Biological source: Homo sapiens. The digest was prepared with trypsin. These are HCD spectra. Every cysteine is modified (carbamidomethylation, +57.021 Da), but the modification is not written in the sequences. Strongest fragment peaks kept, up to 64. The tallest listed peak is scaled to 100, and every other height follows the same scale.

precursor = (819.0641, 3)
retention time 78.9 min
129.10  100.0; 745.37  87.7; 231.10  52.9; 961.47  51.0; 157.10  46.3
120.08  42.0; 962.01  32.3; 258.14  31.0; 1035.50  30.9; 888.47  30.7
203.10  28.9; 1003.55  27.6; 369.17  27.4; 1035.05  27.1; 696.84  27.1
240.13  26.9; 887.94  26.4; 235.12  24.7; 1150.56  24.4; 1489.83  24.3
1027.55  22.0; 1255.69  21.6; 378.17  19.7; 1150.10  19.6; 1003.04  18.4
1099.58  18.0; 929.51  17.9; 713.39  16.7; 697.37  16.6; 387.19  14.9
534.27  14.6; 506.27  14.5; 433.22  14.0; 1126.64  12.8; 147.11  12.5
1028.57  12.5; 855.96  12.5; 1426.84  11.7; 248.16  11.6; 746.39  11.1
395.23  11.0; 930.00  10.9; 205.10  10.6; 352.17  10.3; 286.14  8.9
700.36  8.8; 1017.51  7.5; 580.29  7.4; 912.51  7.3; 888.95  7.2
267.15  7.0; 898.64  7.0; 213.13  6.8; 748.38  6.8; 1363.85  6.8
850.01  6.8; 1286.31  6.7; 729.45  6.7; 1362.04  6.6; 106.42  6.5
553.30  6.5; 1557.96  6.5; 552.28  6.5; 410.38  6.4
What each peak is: imm. F = 120.08; a2 = 129.10; y1 = 147.11; b2 = 157.10; int(TE-CO) = 203.10; int(FG) = 205.10; int(TE) = 231.10; int(PH) = 235.12; b3-H2O = 240.13; y2 = 248.16; b3 = 258.14; int(GLD) = 286.14; b4-H2O = 369.17; b4 = 387.19; y3 = 395.23; y5 = 553.30; y12++ = 696.84; y13++ = 745.37; y16++ = 887.94; y17++ = 961.47
Sequence: GVTEFFGLDPHEVDVLM(+15.99)GTFTK, 0.99
Calculated mass: 2454.1777 Da; Explained intensity: 51%; Bonds covered: 11 of 21; Measured neutral mass: 2454.170 Da; Order not shown by the fragments: G1-V2, G7-D9, H11-M17, G18-T19